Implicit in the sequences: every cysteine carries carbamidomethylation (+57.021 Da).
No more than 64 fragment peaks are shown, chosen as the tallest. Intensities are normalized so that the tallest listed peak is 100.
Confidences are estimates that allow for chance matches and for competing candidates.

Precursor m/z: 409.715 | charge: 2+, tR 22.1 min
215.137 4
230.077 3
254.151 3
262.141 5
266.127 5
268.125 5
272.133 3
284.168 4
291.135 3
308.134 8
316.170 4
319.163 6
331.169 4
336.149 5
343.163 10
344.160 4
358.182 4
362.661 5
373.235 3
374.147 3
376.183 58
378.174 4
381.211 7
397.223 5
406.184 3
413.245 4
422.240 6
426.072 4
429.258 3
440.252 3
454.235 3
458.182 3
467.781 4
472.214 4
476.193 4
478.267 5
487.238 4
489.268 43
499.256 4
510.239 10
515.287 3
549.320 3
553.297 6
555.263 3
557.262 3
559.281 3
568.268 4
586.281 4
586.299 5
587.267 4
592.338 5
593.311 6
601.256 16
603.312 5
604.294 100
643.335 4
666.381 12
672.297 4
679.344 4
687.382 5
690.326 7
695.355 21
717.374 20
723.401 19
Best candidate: TLDLGGDK, confident, 99%
Molecular formula: C34H59N9O14
Monoisotopic mass: 817.4181 Da
Bond coverage: 6 of 7
Source protein: phosphoenolpyruvate--protein phosphotransferase (ptsP, A0A0H3C823)
Protein positions: 512-519
Neutral mass: 817.415 Da
Residues the ladder does not order: D7-K8
Peaks accounted for:
- 262.141: y2
- 319.163: y3
- 376.183: y4
- 489.268: y5
- 604.294: y6
- 717.374: y7
- 215.137: b2
- 586.281: y6-H2O
- 587.267: y6-NH3
- 230.077: GGD internal
- 343.163: DLGG internal

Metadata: This sample is of Caulobacter vibrioides NA1000 origin. Sample conditions: strain: NA1000; material: whole cells. Peptides were generated by digestion with trypsin. Instrument for these spectra: timsTOF Pro.